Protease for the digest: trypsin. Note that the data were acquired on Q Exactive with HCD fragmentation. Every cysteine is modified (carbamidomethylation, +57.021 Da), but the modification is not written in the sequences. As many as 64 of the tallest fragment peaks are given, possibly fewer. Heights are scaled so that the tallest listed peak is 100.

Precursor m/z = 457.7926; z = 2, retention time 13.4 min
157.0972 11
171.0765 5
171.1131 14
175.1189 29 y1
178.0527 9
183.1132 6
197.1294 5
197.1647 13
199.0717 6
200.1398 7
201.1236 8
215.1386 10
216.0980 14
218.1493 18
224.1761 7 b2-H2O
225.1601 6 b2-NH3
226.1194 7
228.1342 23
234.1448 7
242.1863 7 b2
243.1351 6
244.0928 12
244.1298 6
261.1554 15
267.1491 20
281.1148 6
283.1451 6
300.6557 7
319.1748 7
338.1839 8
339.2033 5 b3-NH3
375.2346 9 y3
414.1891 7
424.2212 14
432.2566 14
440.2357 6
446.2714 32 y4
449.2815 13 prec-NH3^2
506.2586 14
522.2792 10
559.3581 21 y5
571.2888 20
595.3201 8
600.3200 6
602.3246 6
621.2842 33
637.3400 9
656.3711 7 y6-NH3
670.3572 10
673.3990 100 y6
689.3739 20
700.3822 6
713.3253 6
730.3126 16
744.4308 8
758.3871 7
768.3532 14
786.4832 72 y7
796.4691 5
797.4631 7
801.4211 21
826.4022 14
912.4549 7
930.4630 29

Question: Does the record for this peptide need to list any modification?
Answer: Negative.

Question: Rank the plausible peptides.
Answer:
- KLNIAVTR	0.99